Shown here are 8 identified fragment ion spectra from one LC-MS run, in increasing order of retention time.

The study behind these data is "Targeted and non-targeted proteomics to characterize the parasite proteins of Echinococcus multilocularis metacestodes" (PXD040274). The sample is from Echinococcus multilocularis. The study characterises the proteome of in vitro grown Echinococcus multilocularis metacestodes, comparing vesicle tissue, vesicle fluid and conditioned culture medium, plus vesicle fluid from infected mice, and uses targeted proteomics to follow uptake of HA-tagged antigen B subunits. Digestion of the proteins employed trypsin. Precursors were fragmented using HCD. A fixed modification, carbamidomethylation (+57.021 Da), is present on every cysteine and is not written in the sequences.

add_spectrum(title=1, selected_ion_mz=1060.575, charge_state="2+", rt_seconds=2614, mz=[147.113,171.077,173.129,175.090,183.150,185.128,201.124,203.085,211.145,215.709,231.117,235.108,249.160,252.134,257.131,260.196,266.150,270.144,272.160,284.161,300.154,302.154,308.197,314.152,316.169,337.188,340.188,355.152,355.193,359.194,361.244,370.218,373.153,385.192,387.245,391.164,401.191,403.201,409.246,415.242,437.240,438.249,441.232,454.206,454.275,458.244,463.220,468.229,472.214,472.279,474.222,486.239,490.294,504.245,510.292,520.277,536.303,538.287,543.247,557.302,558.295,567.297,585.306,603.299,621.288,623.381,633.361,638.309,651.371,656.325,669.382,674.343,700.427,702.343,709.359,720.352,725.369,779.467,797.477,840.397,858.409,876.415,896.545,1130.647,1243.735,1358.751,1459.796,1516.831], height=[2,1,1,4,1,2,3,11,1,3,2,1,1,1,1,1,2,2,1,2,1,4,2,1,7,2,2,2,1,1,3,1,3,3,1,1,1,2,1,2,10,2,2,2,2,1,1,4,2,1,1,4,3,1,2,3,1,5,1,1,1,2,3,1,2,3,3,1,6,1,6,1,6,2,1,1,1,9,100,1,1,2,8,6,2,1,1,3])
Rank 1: MALSTVGTDIAYVPPLETLK at M+1 [99%]
Ion assignments: 797.477 y7; 203.085 b2; 437.240 int PPLE; 779.467 y7-18; 896.545 y8; 316.169 b3; 1130.647 y10; 651.371 int PPLETL; 700.427 y6; 538.287 int PPLET; 486.239 b5-18; 175.090 a2; 361.244 y3; 385.192 b4-18; 201.124 int LS; 585.306 b6-18; 490.294 y4; 1516.831 y14; 147.113 y1; 308.197 int PPL; 1243.735 y11; 185.128 int AL; 403.201 b4; 340.188 int PLE; 441.232 int PLET; 876.415 b9; 858.409 b9-18; 1358.751 y12; 472.279 y4-18; 272.160 int ALS; 359.194 int TVGT; 300.154 int DIA; 504.245 b5; 463.220 int DIAY; 183.150 int PL-28; 173.129 int LS-28; 260.196 y2; 235.108 int AY; 211.145 int PL; 1459.796 y13

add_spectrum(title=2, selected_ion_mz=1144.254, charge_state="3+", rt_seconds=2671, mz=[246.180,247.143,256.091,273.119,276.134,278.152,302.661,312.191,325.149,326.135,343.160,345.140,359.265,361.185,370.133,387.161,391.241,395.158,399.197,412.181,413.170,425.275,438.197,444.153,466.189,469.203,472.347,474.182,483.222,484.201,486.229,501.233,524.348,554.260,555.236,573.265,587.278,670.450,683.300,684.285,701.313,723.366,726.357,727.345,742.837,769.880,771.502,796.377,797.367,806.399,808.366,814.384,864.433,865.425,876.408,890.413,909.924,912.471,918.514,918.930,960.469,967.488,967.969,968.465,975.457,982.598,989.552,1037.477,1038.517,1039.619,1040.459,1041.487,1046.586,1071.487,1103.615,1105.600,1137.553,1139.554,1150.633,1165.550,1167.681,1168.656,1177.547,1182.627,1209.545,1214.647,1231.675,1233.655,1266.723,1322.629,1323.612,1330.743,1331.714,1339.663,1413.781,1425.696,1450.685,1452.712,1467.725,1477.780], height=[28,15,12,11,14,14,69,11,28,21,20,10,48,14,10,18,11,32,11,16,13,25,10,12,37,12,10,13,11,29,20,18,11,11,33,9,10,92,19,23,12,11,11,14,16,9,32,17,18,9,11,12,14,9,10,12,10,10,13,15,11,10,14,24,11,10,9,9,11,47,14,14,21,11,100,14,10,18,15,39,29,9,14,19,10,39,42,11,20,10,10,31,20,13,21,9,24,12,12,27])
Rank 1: QVDSAAELFQHLQSGQNVFVQGGAM[Oxidation]TPTILVK at M+1 [85%]; alternatively QVDSAAELFQHLQSGQN[Deamidated]VFVQGGAM[Oxidation]TPTILVK [10%]
The 1 Da shift has two readings: isotope or deamidation.
Ion assignments (first sequence): 1103.615 y11; 670.450 y6; 359.265 y3; 1039.619 y11-64; 1231.675 y12; 1214.647 y12-17; 555.236 b6-17; 771.502 y7; 1330.743 y13; 484.201 b5-17; 325.149 b3-18; 246.180 y2; 1477.780 y14; 425.275 int PTIL; 1450.685 b13-17; 968.465 b18-17(2+); 684.285 b7-17; 326.135 b3-17; 1046.586 y10; 343.160 b3; 683.300 b7-18; 797.367 b8-17; 387.161 int SGQN; 501.233 b5; 796.377 b8-18; 412.181 b4-18; 247.143 int VF; 918.930 b17-17(2+); 1041.487 b19-18(2+); 361.185 int NVF; 967.969 b18-18(2+); 276.134 int FQ; 413.170 b4-17; 1339.663 b12; 814.384 b8; 1467.725 b13; 701.313 b7; 483.222 b5-18; 524.348 int PTILV; 312.191 int PTI; 273.119 int QSG; 554.260 b6-18; 399.197 int GQNV; 982.598 y10-64; 1322.629 b12-17; 472.347 y4; 1209.545 b11-17; 345.140 int DSAA; 806.399 b15(2+); 989.552 y9

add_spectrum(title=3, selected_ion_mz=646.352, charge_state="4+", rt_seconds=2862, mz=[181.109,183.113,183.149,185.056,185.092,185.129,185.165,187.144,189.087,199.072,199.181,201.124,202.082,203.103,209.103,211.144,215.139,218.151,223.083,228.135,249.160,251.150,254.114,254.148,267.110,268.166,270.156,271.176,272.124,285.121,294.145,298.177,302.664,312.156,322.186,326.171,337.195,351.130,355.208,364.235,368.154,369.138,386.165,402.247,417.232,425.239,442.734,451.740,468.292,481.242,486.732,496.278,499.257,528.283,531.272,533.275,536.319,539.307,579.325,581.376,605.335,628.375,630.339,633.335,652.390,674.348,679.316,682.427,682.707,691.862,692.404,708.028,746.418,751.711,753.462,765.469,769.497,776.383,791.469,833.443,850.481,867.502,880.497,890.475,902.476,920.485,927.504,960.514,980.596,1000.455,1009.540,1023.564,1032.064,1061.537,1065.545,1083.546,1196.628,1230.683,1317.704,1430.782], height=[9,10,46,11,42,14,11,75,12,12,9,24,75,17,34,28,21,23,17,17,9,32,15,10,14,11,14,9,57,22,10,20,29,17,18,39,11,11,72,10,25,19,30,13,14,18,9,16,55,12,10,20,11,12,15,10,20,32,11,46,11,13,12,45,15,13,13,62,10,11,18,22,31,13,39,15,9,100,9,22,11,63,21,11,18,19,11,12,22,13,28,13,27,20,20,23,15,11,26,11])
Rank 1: NSTTLPLDVAHLSSYLNATLLHAK at M+3 [99%]
Ion assignments: 202.082 b2; 355.208 y3; 867.502 y8; 682.427 y6; 468.292 y4; 581.376 y5; 633.335 int PLDVAH; 753.462 y7; 326.171 int PLD; 386.165 b4-18; 1032.064 y19(2+); 1317.704 y12; 201.124 y2-17; 218.151 y2; 285.121 b3-18; 980.596 y9; 496.278 int PLDVA; 322.186 int AHL; 425.239 int PLDV; 1023.564 y19-17(2+); 1430.782 y13; 850.481 y8-17; 185.056 b2-17; 499.257 b5-18; 337.195 y3-18; 1230.683 y11; 364.235 int LLH

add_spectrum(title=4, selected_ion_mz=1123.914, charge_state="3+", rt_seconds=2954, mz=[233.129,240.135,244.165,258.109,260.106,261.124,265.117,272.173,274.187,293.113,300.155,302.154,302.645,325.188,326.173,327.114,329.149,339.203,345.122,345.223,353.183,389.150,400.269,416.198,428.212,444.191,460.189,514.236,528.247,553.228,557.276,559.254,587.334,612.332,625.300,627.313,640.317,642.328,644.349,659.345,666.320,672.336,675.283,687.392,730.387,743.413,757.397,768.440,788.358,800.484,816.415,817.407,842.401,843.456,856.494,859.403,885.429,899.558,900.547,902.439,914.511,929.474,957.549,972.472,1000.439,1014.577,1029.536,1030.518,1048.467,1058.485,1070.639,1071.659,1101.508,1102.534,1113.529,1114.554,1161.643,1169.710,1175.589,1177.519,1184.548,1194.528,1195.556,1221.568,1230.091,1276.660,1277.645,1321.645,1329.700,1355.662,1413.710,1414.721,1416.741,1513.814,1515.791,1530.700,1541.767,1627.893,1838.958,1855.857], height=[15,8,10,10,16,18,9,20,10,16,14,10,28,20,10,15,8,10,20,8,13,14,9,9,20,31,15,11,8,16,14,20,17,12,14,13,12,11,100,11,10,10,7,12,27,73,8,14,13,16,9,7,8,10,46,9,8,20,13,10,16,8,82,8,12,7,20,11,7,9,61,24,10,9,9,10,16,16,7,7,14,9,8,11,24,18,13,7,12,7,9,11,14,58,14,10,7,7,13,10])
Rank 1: MGAEAVLALMDADKNPDLPSCVITLVGNQAVR at M+1 [85%]
Ion assignments: 644.349 y6; 957.549 y9; 743.413 y7; 1070.639 y10; 1513.814 y14; 856.494 y8; 444.191 int PSCV; 345.122 int PSC; 559.254 b6; 587.334 y5; 260.106 b3; 1169.710 y11; 327.114 int PSC-18; 460.189 b5; 389.150 b4; 1416.741 y13; 300.155 int EAV; 557.276 int PSCVI; 1838.958 y17; 627.313 y6-17; 672.336 b7; 258.109 int GAE; 1530.700 b15; 326.173 int PDL; 274.187 y2; 1855.857 b18; 1102.534 b11; 345.223 y3; 757.397 y14(2+)

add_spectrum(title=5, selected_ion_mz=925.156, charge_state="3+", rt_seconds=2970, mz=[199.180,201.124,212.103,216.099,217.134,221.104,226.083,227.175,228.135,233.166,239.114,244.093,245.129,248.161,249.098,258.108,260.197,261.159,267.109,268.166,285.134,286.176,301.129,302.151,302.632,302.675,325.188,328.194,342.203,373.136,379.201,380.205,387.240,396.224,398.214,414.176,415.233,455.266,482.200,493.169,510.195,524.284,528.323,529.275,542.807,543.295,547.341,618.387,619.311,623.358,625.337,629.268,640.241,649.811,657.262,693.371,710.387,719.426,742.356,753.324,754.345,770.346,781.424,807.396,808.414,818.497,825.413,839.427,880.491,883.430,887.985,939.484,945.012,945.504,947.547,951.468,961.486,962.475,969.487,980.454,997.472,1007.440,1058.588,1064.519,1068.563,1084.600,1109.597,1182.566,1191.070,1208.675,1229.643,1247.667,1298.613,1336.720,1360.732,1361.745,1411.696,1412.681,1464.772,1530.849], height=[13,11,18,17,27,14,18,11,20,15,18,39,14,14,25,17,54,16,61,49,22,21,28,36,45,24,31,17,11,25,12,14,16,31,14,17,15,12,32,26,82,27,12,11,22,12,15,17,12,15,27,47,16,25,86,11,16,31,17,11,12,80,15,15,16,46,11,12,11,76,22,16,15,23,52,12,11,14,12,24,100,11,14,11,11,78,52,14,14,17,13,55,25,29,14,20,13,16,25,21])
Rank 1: NEEHFLINPFGLLYHEVTASSLIK at M+2 [99%]
Ion assignments: 997.472 b8; 657.262 b5; 510.195 b4; 770.346 b6; 1084.600 y10; 883.430 b7; 267.109 int EH; 1247.667 y11; 260.197 y2; 947.547 y9; 629.268 a5; 818.497 y8; 244.093 b2; 302.151 int PFG; 482.200 a4; 719.426 y7; 325.188 int INP; 301.129 int YH; 217.134 int PF-28; 493.169 b4-17; 249.098 int EH-18; 649.811 b11(2+); 1298.613 b11; 373.136 b3; 980.454 b8-17; 542.807 y10(2+); 887.985 y16(2+); 285.134 int HF; 1530.849 y14; 228.135 int IN; 1361.745 y12 M+1; 226.083 b2-18; 212.103 int NP; 239.114 int EH-28; 618.387 y6; 216.099 a2; 414.176 int EHF; 742.356 a6; 640.241 b5-17; 261.159 int FL; 547.341 y5; 945.012 y17(2+); 233.166 int FL-28; 415.233 int PFGL; 1191.070 b21-18(2+); 245.129 int PF; 1360.732 y12; 1411.696 b12; 199.180 int LI-28; 1229.643 y11-18; 753.324 b6-17; 227.175 int LI; 201.124 int VT

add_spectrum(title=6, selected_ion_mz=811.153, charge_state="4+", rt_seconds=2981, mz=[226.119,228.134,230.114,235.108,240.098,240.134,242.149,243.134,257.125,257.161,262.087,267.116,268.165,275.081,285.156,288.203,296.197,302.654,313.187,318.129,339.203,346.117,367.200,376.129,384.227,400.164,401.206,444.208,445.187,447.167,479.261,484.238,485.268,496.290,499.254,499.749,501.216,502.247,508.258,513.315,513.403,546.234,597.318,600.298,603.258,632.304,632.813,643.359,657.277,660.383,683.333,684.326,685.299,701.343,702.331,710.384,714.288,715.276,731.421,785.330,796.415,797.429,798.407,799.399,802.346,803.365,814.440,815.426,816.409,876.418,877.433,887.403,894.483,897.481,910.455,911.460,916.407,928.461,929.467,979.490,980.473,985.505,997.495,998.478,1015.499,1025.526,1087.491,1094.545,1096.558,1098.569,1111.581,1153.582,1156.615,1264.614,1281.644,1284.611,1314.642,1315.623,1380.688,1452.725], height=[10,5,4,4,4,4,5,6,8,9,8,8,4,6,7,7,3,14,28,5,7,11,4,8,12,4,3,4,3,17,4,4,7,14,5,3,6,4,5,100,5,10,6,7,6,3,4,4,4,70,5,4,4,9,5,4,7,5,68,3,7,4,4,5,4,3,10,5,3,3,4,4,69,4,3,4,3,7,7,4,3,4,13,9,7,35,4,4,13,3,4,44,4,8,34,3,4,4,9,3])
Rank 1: AQLATDTLNSLEGVTCNAVQGAMYAFPQIR at M+2 [90%]; alternatively AQLATDTLNSLEGVTCN[Deamidated]AVQGAMYAFPQIR at M+1 [5%]
The 1 Da shift has two readings: isotope or deamidation.
Ion assignments (first sequence): 513.315 y4; 660.383 y5; 894.483 y7; 731.421 y6; 1153.582 y10; 1025.526 y8; 1281.644 y11; 313.187 b3; 447.167 int TCNA; 496.290 y4-17; 1096.558 y9; 997.495 b10-18; 384.227 b4; 346.117 int CNA; 814.440 b8; 226.119 int PQ; 701.343 b7; 257.161 y4(2+); 998.478 b10-17; 257.125 int QGA; 262.087 int TC; 1264.614 y11-17; 376.129 int TCN; 600.298 b6; 1015.499 b10; 485.268 b5; 285.156 int NAV; 288.203 y2; 339.203 int PQI; 796.415 b8-18; 275.081 int CN; 243.134 int LE; 683.333 b7-18; 242.149 int QL; 318.129 int TDT; 228.134 int LN; 444.208 int DTLN; 367.200 b4-17; 235.108 int YA; 911.460 b9-18 M+1; 684.326 b7-17; 1314.642 b13; 632.813 y11-17(2+); 643.359 y5-17; 401.206 int LATD; 445.187 int CNAV; 910.455 b9-18

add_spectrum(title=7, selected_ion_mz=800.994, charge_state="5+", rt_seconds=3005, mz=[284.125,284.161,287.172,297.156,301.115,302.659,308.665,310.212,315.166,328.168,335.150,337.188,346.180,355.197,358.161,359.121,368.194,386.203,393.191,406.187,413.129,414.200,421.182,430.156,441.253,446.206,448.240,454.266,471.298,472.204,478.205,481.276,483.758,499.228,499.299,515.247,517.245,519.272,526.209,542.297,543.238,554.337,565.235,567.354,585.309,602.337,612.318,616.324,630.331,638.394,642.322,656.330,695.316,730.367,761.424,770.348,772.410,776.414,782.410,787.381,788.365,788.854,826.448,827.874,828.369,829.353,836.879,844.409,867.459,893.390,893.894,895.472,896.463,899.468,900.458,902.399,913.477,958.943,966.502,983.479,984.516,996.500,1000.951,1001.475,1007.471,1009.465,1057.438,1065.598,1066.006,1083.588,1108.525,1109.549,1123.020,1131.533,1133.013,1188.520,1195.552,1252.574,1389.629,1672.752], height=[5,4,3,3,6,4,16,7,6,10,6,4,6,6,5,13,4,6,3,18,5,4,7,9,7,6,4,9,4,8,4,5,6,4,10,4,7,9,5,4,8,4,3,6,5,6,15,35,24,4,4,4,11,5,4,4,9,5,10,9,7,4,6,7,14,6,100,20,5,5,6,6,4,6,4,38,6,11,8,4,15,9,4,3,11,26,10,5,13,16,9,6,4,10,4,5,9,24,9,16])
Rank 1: ALSGGLMPVSAVLANDEIMLTIMPGEHGSTYGGNPLACR at M+1 [85%]; alternatively ALSGGLMPVSAVLAN[Deamidated]DEIMLTIMPGEHGSTYGGNPLACR [15%]
The 1 Da shift has two readings: isotope or deamidation.
Ion assignments (first sequence): 836.879 y16(2+); 902.399 y17(2+); 616.324 y5; 1009.465 y19(2+); 630.331 b7; 1252.574 y12; 844.409 y8; 406.187 y3; 1672.752 y16; 308.665 y5(2+); 1083.588 b12; 984.516 b11; 612.318 b7-18; 828.369 y16-17(2+); 359.121 int NDE; 1066.006 y20(2+); 1007.471 y9; 695.316 y13(2+); 958.943 y18(2+); 328.168 int MPV; 1131.533 y21(2+); 454.266 int PVSAV; 519.272 y4; 1195.552 y11; 1108.525 y10; 787.381 y7; 1389.629 y13; 430.156 int ANDE; 966.502 b11-18; 472.204 int NDEI; 827.874 y16-18(2+); 441.253 int LMPV; 421.182 int PGEH; 826.448 b9; 386.203 b5; 567.354 int PVSAVL; 315.166 int LSGG; 895.472 b10-18; 355.197 int PVSA; 301.115 int AND; 346.180 int MLT; 893.894 y17-17(2+); 913.477 b10; 602.337 a7; 335.150 y2; 358.161 int DEI; 481.276 b6-18; 730.367 y6; 284.125 int PGE; 893.390 y17-18(2+); 478.205 int PGEHG; 414.200 y8-17(2+); 1123.020 y21-17(2+); 368.194 b5-18; 1000.951 y19-17(2+); 284.161 int PVS; 565.235 int PGEHGS

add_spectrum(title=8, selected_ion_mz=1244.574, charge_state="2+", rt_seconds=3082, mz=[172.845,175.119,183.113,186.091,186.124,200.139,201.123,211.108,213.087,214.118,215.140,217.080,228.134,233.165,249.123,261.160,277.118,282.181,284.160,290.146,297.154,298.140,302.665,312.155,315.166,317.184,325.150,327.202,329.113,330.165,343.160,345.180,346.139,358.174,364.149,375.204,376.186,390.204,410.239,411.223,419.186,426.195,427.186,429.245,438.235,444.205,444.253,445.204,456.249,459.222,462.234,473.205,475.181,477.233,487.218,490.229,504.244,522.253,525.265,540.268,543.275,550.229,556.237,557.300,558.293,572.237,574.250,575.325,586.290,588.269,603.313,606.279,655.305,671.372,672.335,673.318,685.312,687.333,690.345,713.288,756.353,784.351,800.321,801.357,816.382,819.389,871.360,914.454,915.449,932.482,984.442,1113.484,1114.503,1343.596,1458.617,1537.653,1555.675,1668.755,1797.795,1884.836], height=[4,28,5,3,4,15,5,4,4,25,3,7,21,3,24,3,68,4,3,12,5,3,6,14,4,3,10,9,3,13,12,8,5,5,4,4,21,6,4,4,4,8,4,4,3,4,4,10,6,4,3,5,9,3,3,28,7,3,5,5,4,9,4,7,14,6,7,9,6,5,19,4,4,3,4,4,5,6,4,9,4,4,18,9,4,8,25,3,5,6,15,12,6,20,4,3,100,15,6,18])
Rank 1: FEVNISELPDVMEIASYMEDR at M+1 [99%]
Ion assignments: 1555.675 y13; 277.118 b2; 175.119 y1; 490.229 b4; 214.118 int VN; 871.360 y7; 249.123 a2; 376.186 b3; 228.134 int NI; 1343.596 y11; 603.313 b5; 1884.836 y16; 800.321 y6; 200.139 int NI-28; 984.442 y8; 1668.755 y14; 312.155 int PDV; 330.165 int ISE; 343.160 int EVN; 1113.484 y9; 290.146 y2; 325.150 int EVN-18; 550.229 y4; 327.202 int VNI; 713.288 y5; 475.181 int DVME; 819.389 b7; 217.080 int SE; 572.237 int PDVME; 586.290 b5-17; 1797.795 y15; 183.113 int IS-18; 297.154 int NIS-18; 915.449 b8-17; 358.174 b3-18; 473.205 b4-17; 201.123 int IS; 444.205 int NISE; 1458.617 y12; 213.087 int PD; 673.318 b6-17; 419.186 y3; 690.345 b6; 186.124 int VN-28; 315.166 int NIS; 672.335 b6-18; 462.234 a4; 1537.653 y13-18; 914.454 b8-18